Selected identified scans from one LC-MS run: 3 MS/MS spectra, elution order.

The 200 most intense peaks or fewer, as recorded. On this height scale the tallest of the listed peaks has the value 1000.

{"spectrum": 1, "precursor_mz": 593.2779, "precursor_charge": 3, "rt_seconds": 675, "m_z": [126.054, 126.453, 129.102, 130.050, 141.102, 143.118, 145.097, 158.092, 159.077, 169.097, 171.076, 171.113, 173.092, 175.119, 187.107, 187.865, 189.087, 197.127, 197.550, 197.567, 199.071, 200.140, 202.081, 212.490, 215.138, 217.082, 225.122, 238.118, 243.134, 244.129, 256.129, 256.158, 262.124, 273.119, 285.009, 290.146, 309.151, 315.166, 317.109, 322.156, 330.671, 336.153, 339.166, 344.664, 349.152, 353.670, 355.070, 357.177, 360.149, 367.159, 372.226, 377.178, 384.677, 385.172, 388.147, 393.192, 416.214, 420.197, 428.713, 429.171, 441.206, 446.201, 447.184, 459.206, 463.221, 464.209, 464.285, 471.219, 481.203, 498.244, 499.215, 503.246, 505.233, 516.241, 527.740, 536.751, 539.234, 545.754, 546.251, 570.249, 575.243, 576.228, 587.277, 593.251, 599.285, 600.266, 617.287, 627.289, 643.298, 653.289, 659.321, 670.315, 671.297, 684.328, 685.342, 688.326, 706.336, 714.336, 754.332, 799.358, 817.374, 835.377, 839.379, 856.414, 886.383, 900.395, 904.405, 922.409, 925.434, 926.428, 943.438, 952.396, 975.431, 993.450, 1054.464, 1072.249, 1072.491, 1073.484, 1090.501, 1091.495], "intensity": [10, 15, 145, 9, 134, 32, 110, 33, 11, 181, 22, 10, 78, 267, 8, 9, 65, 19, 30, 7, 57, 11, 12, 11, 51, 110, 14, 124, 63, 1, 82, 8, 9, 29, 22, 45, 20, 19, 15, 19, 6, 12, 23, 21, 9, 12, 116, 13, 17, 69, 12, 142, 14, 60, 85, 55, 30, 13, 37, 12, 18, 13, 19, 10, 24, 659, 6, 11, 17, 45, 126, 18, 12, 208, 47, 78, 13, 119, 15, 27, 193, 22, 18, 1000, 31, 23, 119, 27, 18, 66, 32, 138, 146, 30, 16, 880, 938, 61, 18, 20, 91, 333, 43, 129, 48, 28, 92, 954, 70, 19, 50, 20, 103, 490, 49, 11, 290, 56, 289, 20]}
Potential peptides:
1) TAKDSNAPASELESSDR [0.99]
Modified residues: none; Molecular formula: C70H116N22O32; From protein: 26S proteasome regulatory subunit 4 homolog (SMACR_03926, A0A8S8ZW13); Species: Sordaria macrospora; Residues whose order the peaks leave open: T1-A2, K3-D4, L12-E13
Peak annotations:
- int. AP-CO, 141.102
- a2, 145.097
- y1-NH3, 158.092
- int. AS, 159.077
- int. AP, 169.097
- b2, 173.092
- y1, 175.119
- int. SE-CO, 189.087
- int. SE-H2O, 199.071
- int. AK, 200.140
- int. SN, 202.081
- int. EL-CO, 215.138
- int. SE, 217.082
- int. EL-H2O, 225.122
- int. PAS-H2O, 238.118
- int. EL, 243.134
- int. KD, 244.129
- int. PAS, 256.129
- y2-NH3, 273.119
- y2, 290.146
- b6²⁺, 309.151
- int. AKD, 315.166
- int. DSN, 317.109
- b7-NH3²⁺, 336.153
- b7²⁺, 344.664
- y6²⁺, 353.670
- y3-NH3, 360.149
- y3, 377.178
- b8-NH3²⁺, 384.677
- int. PASE, 385.172
- int. DSNA, 388.147
- b8²⁺, 393.192
- b4, 416.214
- b9-NH3²⁺, 420.197
- b9²⁺, 428.713
- y4-H2O, 446.201
- y4-NH3, 447.184
- int. SELE, 459.206
- b10-H2O²⁺, 463.221
- y4, 464.209
- b5, 503.246
- b11-H2O²⁺, 527.740
- b11²⁺, 536.751
- y10²⁺, 545.754
- y5-H2O, 575.243
- y5-NH3, 576.228
- precursor-H2O³⁺, 587.277
- b6-H2O, 599.285
- b6-NH3, 600.266
- b6, 617.287
- b7-H2O, 670.315
- b7-NH3, 671.297
- b7, 688.326
- y6, 706.336
- y7-H2O, 817.374
- y7, 835.377
- b9, 856.414
- y8-H2O, 904.405
- y8, 922.409
- b10-H2O, 925.434
- y9-H2O, 975.431
- y9, 993.450
- b11, 1072.491
- y10, 1090.501
- y10 iso1, 1091.495

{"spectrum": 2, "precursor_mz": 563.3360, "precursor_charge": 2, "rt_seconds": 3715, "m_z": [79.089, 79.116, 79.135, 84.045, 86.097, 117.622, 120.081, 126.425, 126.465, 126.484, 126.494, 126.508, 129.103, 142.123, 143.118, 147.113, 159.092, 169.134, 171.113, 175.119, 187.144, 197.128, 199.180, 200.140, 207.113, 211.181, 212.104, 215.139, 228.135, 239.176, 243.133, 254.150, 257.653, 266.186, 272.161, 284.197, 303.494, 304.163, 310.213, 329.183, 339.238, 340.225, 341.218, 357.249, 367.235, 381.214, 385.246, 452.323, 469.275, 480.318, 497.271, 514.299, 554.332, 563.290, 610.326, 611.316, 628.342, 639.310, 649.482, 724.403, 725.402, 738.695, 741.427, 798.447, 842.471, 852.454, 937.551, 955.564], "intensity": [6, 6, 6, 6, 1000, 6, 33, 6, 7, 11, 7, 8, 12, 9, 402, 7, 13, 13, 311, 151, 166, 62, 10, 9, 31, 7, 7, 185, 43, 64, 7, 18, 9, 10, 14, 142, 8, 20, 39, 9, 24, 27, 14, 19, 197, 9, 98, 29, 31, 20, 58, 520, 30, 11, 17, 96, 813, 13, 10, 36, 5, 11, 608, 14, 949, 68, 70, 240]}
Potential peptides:
1) GLLTINPLER [0.99]
Modified residues: none; Molecular formula: C50H88N14O15; From protein: Protein kinase domain-containing protein (SMACR_02146, A0A8S8ZUZ2); Species: Sordaria macrospora; Residues whose order the peaks leave open: G1-L2, P7-L8
Peak annotations:
- immonium E-H2O, 84.045
- immonium L/I, 86.097
- a2, 143.118
- b2, 171.113
- y1, 175.119
- int. LT-CO, 187.144
- int. LT-H2O, 197.128
- int. IN-CO, 200.140
- int. NP, 212.104
- int. LT, 215.139
- int. IN, 228.135
- int. LE, 243.133
- b3-H2O, 266.186
- b3, 284.197
- y2, 304.163
- int. TIN, 329.183
- a4, 357.249
- b4-H2O, 367.235
- b4, 385.246
- y8-H2O²⁺, 469.275
- b5-H2O, 480.318
- y4-NH3, 497.271
- y4, 514.299
- precursor-H2O²⁺, 554.332
- y5-H2O, 610.326
- y5-NH3, 611.316
- y5, 628.342
- y6-NH3, 724.403
- y6-NH3 iso1, 725.402
- y6, 741.427
- y7, 842.471
- y8-H2O, 937.551
- y8, 955.564

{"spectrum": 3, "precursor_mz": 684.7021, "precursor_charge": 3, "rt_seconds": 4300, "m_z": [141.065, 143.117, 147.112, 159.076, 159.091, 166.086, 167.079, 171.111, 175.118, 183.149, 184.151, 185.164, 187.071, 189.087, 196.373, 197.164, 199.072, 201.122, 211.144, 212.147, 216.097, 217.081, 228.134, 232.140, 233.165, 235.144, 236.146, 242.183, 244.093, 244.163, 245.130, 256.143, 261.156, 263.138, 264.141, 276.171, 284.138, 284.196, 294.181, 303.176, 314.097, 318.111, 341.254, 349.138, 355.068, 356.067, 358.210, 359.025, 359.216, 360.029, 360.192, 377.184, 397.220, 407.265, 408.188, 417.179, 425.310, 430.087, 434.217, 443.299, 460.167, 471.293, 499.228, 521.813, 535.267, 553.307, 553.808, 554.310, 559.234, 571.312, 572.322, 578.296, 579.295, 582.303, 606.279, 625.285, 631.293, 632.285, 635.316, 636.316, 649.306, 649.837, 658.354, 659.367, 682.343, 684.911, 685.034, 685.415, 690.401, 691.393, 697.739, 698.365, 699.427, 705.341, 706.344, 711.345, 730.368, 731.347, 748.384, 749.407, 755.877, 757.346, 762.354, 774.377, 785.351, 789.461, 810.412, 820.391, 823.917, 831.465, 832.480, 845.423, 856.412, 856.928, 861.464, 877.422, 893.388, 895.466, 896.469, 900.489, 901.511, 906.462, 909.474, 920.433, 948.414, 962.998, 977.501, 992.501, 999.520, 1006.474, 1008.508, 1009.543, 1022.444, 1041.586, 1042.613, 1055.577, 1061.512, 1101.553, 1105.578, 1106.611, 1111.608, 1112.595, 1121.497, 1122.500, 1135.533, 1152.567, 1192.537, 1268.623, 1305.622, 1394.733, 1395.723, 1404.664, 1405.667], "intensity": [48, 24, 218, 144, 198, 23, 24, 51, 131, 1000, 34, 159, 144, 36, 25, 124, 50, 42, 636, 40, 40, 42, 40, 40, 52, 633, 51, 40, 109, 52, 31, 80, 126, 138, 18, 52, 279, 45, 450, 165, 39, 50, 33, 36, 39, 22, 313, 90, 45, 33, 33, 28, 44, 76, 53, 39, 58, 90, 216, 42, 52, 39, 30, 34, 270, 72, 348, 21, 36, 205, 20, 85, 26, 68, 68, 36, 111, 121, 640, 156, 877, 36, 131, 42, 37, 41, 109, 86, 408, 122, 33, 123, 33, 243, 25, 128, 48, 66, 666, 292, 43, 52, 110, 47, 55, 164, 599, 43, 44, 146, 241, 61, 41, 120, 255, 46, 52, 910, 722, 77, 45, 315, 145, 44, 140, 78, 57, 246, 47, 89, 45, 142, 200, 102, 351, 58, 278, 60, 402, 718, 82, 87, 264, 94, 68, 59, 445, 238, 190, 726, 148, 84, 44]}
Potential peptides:
1) KIVAMDPWGHQVPWIFK [0.90]
Modified residues: none; Molecular formula: C100H146N24O21S; From protein: GTP cyclohydrolase II (SMACR_07018, A0A8S8ZCW7); Species: Sordaria macrospora; Residues whose order the peaks leave open: K1-I2, A4-D6, P7-W8, G9-Q11
Peak annotations:
- y1, 147.112
- immonium W, 159.091
- b2, 242.183
- y2-H2O, 276.171
- y2, 294.181
- b3, 341.254
- y3, 407.265
- b6, 658.354
- y5, 690.401
- b13²⁺, 730.368
- y6, 789.461
- y14²⁺, 856.412
- y7-NH3, 900.489
- y9, 1111.608
- y11, 1394.733
Apparently also in the isolation window: DTDQVVEYLMR (2+), giving y1 175.118, b2 217.081, b4 460.167, b5 559.234, y4 582.303, y5 711.345, y6 810.412, y9 1152.567

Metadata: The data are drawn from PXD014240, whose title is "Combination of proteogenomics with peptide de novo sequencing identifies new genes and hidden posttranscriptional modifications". The biological source of the sample is Sordaria macrospora. Recorded for this sample: strain: R19027 (wild type); genotype: wild type; genome: PRJNA391581; material: mycelium; time: 7 days; medium: BMM liquid medium; method: trypsin digestion, pH 8. The proteins had been digested by trypsin.